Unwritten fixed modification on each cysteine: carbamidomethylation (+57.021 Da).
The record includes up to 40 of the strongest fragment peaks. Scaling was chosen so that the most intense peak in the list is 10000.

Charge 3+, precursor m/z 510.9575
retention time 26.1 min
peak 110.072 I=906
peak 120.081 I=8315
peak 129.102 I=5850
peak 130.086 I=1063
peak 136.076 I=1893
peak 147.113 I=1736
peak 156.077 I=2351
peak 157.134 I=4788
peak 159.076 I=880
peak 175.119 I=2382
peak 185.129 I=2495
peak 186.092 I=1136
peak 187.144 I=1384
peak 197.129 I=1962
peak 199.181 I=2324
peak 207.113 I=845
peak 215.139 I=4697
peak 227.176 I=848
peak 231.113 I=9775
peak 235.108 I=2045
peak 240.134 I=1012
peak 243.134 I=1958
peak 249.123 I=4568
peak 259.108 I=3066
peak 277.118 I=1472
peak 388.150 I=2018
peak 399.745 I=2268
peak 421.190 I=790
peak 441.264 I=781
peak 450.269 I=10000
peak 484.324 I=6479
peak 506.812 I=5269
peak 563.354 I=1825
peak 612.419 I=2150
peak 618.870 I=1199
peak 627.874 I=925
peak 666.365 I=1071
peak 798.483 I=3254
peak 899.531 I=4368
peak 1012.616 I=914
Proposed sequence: EFEIITGQ(deam)KPLVR, probability 0.95
Modified residues: deamidation on Q8; Monoisotopic mass: 1529.8453 Da; Mass error: +3.5 ppm; Matched intensity: 67%; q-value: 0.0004; Protein's organism: Coprothermobacter proteolyticus; Precursor neutral mass: 1529.851 Da
Annotation:
m/z 120.081: immonium F
m/z 159.076: int. TG
m/z 175.119: y1+
m/z 187.144: int. IT-CO
m/z 197.129: int. IT-H2O
m/z 199.181: int. II-CO
m/z 215.139: int. IT
m/z 227.176: int. II
m/z 243.134: int. EI
m/z 249.123: a2+
m/z 259.108: b2-H2O+
m/z 277.118: b2+
m/z 388.150: b3-H2O+
m/z 399.745: y7++
m/z 441.264: y8-H2O++
m/z 450.269: y8++
m/z 484.324: y4+
m/z 506.812: y9++
m/z 563.354: y10++
m/z 612.419: y5+
m/z 618.870: y11-H2O++
m/z 627.874: y11++
m/z 798.483: y7+
m/z 899.531: y8+
m/z 1012.616: y9+

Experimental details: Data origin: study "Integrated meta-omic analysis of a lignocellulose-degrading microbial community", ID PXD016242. A cellulose-degrading, methane-producing microbial consortium (SEM1b) enriched from a biogas reactor was grown on spruce cellulose and sampled over its life cycle at eight time points in triplicate flasks. Metaproteomics, with metatranscriptomics and metabolomics, was used to estimate absolute protein and RNA levels and protein-to-RNA ratios per population over time. Sample conditions: organism: SEM1b microbial consortium (Ruminiclostridium thermocellum, Coprothermobacter proteolyticus, Methanothermobacter thermautotrophicus and others); material: cells from culture; medium: spruce cellulose medium; time: 13 h. Protein cleavage by trypsin. Run on Q Exactive, fragmented with HCD.